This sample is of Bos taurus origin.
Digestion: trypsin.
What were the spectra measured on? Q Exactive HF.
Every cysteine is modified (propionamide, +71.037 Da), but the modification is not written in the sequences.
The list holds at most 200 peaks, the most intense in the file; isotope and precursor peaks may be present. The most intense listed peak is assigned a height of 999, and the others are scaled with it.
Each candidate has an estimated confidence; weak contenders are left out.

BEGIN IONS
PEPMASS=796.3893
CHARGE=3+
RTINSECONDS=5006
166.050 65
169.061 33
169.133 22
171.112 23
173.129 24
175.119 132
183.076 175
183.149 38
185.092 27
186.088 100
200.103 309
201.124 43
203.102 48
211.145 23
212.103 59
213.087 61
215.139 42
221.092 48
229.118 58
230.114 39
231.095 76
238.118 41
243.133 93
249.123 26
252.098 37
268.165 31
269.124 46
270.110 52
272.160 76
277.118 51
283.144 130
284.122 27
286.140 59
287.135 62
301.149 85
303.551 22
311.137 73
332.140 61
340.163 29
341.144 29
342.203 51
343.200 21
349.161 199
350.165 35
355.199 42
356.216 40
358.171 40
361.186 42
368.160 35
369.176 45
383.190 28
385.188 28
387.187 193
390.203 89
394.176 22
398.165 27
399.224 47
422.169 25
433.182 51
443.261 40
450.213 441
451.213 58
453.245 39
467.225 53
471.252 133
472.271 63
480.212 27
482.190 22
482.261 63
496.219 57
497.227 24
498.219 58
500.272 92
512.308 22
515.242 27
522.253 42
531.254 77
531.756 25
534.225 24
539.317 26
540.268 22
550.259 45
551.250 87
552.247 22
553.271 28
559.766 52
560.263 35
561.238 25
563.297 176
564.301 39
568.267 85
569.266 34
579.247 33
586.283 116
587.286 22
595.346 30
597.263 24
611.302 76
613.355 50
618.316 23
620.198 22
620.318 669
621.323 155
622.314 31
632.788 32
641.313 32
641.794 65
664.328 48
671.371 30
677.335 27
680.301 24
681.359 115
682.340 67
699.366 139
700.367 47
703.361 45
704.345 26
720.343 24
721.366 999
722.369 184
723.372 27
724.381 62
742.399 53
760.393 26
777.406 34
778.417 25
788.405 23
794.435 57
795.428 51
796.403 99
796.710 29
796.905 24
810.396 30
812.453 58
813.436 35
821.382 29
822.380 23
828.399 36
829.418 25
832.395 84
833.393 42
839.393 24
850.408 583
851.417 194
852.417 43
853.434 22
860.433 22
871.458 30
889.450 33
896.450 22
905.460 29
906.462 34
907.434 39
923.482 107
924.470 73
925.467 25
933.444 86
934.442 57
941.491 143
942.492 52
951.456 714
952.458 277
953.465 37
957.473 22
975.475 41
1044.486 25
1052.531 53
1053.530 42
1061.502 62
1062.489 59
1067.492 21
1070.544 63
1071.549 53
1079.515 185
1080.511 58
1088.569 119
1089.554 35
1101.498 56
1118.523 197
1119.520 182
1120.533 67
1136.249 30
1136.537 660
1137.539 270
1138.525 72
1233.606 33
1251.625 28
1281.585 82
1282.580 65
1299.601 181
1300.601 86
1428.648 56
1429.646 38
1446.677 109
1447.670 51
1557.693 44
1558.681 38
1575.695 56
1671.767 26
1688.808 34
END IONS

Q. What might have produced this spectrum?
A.
1. AQTGLDILEFYGQTETGLTCR [firm]

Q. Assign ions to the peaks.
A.
* 171.11 = int GL
* 175.12 = y1
* 183.08 = b2-NH3
* 186.09 = int GQ
* 200.10 = b2
* 201.12 = int LD-CO
* 203.10 = int TE-CO
* 212.10 = int QT-H2O
* 213.09 = int TE-H2O
* 215.14 = int LT
* 221.09 = int YG
* 229.12 = int LD
* 230.11 = int QT
* 231.10 = int TE
* 243.13 = int LE
* 249.12 = int EF-CO
* 269.12 = int QTG-H2O
* 272.16 = int TGL
* 277.12 = int EF
* 283.14 = int FY-CO
* 284.12 = b3-NH3
* 286.14 = int GLD
* 287.14 = int QTG
* 301.15 = b3
* 311.14 = int FY
* 332.14 = y2-NH3
* 340.16 = b4-H2O
* 341.14 = b4-NH3
* 342.20 = int LDI
* 349.16 = y2
* 350.17 = y2 iso1
* 356.22 = int ILE
* 358.17 = b4
* 361.19 = y6²⁺
* 368.16 = int FYG
* 387.19 = int TGLD
* 390.20 = int LEF
* 399.22 = int GLDI
* 433.18 = y3-NH3
* 443.26 = a5
* 450.21 = y3
* 451.21 = y3 iso1
* 453.25 = b5-H2O
* 467.23 = y8-H2O²⁺
* 471.25 = b5
* 496.22 = int FYGQ
* 497.23 = int FYGQ iso1
* 531.25 = y9-H2O²⁺
* 531.76 = y9-H2O²⁺ iso1
* 559.77 = y10-H2O²⁺
* 560.26 = y10-H2O²⁺ iso1
* 563.30 = y4
* 564.30 = y4 iso1
* 568.27 = b6-H2O
* 569.27 = b6-H2O iso1
* 586.28 = b6
* 587.29 = b6 iso1
* 620.32 = y5
* 621.32 = y5 iso1
* 641.79 = y11-NH3²⁺
* 671.37 = a7
* 681.36 = b7-H2O
* 682.34 = b7-NH3
* 699.37 = b7
* 700.37 = b7 iso1
* 703.36 = y6-H2O
* 704.35 = y6-NH3
* 721.37 = y6
* 722.37 = y6 iso1
* 723.37 = y6 iso2
* 794.44 = b8-H2O
* 812.45 = b8
* 832.40 = y7-H2O
* 833.39 = y7-H2O iso1
* 850.41 = y7
* 851.42 = y7 iso1
* 852.42 = y7 iso2
* 923.48 = b9-H2O
* 924.47 = b9-NH3
* 925.47 = b9-NH3 iso1
* 933.44 = y8-H2O
* 934.44 = y8-H2O iso1
* 941.49 = b9
* 942.49 = b9 iso1
* 951.46 = y8
* 952.46 = y8 iso1
* 953.47 = y8 iso2
* 1061.50 = y9-H2O
* 1062.49 = y9-NH3
* 1070.54 = b10-H2O
* 1071.55 = b10-H2O iso1
* 1079.52 = y9
* 1080.51 = y9 iso1
* 1088.57 = b10
* 1118.52 = y10-H2O
* 1119.52 = y10-H2O iso1
* 1120.53 = y10-H2O iso2
* 1136.54 = y10
* 1137.54 = y10 iso1
* 1233.61 = b11-H2O
* 1251.63 = b11
* 1281.59 = y11-H2O
* 1282.58 = y11-H2O iso1
* 1299.60 = y11
* 1300.60 = y11 iso1
* 1428.65 = y12-H2O
* 1429.65 = y12-H2O iso1
* 1446.68 = y12
* 1447.67 = y12 iso1
* 1557.69 = y13-H2O
* 1671.77 = y14-NH3
* 1688.81 = y14